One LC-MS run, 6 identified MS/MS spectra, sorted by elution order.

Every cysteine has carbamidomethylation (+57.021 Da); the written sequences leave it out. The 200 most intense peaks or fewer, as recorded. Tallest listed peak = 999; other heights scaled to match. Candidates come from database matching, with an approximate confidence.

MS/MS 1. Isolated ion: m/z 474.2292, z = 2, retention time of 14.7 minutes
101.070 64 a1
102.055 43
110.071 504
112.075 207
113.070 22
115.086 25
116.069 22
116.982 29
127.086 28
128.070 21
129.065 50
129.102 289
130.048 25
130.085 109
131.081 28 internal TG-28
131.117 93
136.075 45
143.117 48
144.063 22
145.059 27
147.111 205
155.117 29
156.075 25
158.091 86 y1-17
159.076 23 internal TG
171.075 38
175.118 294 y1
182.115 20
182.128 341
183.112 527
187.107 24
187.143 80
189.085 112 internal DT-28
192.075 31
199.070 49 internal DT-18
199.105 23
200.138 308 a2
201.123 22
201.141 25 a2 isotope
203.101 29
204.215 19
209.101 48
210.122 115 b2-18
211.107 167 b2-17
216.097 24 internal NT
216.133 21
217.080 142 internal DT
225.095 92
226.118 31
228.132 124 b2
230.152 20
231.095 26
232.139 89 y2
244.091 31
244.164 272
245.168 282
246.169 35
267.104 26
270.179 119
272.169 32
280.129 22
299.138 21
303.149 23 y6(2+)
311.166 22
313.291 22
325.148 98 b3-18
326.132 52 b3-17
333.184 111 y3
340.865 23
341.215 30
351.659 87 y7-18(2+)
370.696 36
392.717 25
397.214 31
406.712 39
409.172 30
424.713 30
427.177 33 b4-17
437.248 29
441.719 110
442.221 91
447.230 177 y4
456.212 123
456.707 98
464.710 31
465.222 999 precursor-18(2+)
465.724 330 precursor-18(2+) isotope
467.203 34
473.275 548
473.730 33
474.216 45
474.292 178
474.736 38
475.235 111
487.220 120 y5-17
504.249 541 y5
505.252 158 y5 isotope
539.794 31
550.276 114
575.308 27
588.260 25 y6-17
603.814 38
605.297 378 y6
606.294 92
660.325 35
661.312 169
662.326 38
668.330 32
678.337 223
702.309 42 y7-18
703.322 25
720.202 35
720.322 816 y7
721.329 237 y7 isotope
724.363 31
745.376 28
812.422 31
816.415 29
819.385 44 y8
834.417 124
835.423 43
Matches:
1. QVDTGNTGR [0.99]

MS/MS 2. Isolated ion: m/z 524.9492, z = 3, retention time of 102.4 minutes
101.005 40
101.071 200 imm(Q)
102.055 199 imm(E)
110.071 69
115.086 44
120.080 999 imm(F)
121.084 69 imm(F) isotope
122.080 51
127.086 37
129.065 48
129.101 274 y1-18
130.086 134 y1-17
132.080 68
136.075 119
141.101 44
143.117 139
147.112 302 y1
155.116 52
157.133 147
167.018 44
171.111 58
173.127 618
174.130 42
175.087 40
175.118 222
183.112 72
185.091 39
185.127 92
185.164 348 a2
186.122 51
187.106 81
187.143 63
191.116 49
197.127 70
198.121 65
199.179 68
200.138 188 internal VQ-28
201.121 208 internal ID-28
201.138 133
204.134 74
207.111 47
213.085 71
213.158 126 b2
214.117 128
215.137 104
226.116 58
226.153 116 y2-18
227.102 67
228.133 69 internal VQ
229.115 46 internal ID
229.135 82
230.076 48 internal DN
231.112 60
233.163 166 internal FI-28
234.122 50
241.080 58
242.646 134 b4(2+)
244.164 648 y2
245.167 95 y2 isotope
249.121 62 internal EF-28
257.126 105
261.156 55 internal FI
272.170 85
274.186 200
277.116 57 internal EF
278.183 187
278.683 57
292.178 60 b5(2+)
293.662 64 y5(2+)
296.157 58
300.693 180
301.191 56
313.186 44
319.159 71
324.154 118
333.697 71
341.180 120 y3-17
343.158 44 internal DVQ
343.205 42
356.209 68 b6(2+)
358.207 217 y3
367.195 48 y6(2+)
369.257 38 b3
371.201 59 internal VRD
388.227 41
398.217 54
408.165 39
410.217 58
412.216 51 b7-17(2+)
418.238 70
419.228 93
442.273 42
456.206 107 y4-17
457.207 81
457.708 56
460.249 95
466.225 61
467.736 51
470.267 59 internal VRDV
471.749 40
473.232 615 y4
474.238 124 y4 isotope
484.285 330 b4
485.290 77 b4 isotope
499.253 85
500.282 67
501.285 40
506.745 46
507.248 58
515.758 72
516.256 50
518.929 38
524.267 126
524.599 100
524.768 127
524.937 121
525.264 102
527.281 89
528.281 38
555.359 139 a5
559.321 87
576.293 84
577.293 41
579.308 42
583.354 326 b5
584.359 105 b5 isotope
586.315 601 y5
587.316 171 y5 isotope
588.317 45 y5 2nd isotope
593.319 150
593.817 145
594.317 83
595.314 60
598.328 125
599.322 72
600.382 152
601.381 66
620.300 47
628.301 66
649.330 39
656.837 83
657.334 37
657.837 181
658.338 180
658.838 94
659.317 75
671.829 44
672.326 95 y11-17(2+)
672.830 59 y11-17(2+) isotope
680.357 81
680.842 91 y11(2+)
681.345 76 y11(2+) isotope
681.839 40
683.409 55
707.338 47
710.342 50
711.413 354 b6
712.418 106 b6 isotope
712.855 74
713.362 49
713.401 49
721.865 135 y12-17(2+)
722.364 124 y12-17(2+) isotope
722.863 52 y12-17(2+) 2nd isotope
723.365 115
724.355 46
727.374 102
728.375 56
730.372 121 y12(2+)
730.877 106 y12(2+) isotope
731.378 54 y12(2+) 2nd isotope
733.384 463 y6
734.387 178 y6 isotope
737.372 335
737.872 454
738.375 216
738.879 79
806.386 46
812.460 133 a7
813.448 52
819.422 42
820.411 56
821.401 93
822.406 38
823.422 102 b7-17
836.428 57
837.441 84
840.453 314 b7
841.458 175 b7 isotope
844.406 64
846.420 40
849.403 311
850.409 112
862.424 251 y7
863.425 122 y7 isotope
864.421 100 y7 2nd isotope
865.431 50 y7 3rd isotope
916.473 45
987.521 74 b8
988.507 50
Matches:
1. IVRDVQEFIDNPK [0.99]

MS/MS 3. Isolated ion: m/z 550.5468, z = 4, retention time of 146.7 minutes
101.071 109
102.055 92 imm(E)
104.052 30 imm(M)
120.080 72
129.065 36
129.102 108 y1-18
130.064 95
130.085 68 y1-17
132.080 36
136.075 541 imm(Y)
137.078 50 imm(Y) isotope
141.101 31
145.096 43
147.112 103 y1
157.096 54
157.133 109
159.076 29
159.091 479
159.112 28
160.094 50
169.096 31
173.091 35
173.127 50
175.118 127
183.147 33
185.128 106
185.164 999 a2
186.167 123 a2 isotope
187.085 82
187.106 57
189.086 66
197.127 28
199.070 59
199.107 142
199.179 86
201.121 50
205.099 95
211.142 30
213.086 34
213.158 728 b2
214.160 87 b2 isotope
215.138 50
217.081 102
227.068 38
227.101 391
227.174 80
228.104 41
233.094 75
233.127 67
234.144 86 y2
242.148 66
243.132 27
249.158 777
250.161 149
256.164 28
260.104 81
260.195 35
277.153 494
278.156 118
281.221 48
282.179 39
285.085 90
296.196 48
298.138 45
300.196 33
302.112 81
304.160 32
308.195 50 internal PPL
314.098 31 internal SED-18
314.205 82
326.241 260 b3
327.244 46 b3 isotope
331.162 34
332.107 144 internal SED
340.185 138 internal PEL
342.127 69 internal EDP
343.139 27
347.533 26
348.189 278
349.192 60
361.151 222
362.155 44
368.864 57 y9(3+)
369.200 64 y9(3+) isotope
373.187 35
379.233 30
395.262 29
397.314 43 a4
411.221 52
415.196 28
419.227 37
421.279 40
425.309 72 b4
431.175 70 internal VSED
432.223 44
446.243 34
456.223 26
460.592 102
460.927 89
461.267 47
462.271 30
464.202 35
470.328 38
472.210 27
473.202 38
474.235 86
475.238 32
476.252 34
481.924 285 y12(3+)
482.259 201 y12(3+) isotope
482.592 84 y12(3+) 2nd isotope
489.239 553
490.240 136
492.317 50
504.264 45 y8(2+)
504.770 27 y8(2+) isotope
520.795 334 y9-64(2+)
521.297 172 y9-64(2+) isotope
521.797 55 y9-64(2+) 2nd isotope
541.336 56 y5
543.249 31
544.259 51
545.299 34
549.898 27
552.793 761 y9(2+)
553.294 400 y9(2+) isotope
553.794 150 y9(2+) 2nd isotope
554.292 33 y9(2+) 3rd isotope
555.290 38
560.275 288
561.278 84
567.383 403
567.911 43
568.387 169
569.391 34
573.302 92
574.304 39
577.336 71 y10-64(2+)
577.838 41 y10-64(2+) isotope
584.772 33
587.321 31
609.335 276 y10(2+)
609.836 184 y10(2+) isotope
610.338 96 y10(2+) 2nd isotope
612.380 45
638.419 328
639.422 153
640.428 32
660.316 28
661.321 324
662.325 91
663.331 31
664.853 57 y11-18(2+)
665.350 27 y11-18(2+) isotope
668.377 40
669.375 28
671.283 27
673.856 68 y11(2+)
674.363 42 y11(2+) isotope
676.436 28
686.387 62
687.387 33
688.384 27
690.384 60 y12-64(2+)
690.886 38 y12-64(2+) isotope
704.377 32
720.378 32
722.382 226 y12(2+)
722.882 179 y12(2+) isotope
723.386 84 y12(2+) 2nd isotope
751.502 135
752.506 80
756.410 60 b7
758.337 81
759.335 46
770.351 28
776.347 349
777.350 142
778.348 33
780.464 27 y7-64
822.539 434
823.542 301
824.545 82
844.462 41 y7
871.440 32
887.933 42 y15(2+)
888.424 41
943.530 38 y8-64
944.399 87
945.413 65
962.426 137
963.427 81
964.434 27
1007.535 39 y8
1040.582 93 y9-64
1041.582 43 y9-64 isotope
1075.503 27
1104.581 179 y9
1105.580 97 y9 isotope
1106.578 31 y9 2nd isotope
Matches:
1. VLIVSEDPELPYM(ox)RPPLSK [0.99]

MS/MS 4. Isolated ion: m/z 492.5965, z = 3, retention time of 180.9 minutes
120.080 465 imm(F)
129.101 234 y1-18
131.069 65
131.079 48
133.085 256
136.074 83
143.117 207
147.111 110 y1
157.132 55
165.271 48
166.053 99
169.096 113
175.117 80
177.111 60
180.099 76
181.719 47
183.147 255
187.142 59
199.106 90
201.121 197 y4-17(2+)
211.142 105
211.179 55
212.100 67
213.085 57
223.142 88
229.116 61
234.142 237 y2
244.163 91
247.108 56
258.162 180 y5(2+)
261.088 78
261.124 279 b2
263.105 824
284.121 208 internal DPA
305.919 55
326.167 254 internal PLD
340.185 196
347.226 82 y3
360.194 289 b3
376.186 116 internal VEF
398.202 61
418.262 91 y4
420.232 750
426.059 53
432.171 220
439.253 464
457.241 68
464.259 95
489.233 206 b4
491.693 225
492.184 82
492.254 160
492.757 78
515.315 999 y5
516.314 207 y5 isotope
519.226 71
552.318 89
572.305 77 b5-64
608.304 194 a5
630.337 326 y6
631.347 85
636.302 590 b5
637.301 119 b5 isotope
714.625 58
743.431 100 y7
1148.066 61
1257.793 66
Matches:
1. LM(ox)VEFPLDPALSK [0.99]

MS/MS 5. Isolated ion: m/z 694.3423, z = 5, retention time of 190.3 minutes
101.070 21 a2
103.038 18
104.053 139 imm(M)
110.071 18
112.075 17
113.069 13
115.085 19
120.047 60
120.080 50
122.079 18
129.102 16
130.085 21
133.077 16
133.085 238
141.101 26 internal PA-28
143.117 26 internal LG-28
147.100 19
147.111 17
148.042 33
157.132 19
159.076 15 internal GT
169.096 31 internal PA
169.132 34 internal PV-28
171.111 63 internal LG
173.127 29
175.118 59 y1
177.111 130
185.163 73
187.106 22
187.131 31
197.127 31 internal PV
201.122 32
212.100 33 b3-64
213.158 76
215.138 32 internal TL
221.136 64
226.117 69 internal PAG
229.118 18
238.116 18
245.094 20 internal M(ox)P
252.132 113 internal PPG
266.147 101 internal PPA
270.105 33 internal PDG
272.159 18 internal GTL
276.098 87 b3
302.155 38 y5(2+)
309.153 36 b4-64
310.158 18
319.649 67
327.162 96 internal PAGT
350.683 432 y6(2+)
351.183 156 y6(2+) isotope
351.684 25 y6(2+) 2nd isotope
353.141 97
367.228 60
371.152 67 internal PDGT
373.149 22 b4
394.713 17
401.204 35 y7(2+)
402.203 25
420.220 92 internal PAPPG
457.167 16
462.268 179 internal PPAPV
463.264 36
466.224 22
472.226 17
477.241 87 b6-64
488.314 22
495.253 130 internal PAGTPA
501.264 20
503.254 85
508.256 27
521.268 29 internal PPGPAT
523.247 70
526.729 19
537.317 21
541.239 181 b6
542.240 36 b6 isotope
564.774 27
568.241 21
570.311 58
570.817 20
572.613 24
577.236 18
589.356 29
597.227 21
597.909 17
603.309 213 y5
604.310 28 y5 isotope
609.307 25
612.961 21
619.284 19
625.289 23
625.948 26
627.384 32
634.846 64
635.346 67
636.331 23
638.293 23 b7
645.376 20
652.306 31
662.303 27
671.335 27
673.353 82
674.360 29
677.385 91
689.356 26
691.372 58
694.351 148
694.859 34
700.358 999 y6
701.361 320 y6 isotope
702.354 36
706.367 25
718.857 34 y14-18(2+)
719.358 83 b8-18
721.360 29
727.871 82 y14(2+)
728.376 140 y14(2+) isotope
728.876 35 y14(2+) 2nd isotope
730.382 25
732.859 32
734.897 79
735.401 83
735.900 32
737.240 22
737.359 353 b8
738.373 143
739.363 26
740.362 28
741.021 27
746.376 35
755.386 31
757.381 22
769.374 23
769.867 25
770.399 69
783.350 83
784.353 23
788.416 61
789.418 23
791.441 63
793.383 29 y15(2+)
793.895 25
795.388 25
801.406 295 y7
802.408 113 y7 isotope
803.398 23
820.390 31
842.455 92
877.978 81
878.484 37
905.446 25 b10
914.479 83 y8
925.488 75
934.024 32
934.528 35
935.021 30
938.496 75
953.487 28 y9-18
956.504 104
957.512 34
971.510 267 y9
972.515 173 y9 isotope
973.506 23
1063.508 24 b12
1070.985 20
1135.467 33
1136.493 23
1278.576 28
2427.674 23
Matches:
1. GAM(ox)PPAPVPAGTPAPPGPATMMPDGTLGLTPPTTER [0.90]

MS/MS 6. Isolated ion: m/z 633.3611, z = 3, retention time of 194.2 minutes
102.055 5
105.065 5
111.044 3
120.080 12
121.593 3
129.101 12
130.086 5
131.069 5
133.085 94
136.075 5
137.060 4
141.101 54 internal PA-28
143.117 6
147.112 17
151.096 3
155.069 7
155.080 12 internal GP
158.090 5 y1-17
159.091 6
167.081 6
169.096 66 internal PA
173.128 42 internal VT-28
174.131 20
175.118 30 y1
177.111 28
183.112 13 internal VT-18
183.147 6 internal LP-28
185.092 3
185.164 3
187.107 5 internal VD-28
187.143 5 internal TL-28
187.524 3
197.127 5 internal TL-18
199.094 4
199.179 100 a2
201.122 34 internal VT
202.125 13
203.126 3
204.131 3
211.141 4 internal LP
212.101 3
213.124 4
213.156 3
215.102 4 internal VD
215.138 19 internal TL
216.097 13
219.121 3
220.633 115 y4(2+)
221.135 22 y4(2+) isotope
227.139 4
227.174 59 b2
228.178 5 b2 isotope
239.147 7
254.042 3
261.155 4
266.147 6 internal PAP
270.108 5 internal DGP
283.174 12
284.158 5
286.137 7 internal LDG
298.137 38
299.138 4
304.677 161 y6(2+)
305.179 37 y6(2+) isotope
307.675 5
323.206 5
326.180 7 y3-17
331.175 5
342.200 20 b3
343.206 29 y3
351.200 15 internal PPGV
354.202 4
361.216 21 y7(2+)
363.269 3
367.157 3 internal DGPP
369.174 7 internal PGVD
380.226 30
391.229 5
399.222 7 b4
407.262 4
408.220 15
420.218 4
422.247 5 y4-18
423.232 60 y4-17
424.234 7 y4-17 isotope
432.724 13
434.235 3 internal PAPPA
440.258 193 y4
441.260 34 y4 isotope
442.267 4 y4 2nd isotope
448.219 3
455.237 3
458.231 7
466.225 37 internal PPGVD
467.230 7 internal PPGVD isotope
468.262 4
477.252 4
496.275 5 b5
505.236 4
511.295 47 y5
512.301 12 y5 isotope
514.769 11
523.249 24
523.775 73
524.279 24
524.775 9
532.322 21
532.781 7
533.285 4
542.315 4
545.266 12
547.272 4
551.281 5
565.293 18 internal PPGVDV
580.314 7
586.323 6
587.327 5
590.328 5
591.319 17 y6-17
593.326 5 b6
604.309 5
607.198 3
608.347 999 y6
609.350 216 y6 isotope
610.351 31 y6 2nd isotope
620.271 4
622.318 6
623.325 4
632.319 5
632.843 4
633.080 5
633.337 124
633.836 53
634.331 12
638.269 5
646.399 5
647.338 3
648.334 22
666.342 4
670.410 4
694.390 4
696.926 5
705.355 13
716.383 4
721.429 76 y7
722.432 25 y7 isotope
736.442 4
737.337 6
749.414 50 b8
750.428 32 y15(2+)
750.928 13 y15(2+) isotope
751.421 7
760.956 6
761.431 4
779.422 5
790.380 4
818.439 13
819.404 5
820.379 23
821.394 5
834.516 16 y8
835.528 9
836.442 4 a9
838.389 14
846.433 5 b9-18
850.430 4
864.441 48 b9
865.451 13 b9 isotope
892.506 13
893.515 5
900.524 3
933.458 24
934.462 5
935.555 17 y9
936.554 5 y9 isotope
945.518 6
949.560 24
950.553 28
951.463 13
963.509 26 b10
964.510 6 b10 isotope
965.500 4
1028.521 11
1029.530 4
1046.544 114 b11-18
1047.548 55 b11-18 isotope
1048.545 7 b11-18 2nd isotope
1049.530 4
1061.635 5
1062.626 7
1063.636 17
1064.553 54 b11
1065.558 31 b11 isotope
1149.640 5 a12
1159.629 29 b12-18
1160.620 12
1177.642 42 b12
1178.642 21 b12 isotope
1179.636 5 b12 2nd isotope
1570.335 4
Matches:
1. LLDGPPGVDVTLLPAPPAR [0.99]

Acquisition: Sample: Homo sapiens. FFPE tissue microdissection, protein extraction, digestion, LC-MS/MS on Q Exactive; total protein approach quantification. Recorded for this sample: material: colorectal tissue, microdissected cells (FFPE); clinical group: adenoma. Proteins were digested with trypsin. Spectra were acquired by HCD fragmentation.